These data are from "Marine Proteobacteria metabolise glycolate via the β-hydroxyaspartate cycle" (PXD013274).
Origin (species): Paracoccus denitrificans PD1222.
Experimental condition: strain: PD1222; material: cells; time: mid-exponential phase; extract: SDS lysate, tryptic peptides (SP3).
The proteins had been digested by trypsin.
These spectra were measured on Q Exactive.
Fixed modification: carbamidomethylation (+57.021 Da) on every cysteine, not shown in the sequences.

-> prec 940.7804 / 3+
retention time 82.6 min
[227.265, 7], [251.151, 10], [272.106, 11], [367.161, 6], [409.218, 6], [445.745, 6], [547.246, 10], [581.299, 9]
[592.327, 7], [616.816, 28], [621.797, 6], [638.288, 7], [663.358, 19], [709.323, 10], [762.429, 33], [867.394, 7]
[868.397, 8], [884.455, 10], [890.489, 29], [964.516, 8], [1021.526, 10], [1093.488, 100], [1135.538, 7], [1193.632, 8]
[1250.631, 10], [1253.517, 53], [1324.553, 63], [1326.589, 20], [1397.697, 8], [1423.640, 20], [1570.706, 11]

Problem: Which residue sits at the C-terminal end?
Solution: R, that is, arginine.

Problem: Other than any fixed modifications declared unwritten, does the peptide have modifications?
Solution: None to report.

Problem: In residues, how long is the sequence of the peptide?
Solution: 28 residues.

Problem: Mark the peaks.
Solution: {"y10": 1093.488, "y12": 1324.553, "y11": 1253.517, "b9": 762.429, "b10": 890.489, "b14-H2O++": 616.816, "y13": 1423.640, "b8": 663.358, "y14": 1570.706, "b11": 1021.526, "y10++": 547.246, "b2": 251.151, "y6": 709.323, "b14": 1250.631, "b13-H2O++": 581.299, "b15": 1397.697, "y8 M+1": 868.397, "y8": 867.394, "y5": 638.288, "b7": 592.327, "y3": 409.218, "b10++": 445.745}

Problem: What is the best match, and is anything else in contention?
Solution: HLAAGAAAVQMGTAFVACPESAANDAYR 99%

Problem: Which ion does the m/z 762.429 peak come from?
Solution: m/z 762.429 corresponds to b9, i.e. the first 9 residues (HLAAGAAAV), charge 1+.

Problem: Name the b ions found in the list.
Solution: b2, b7, b8, b9, b10, b11, b14 and b15.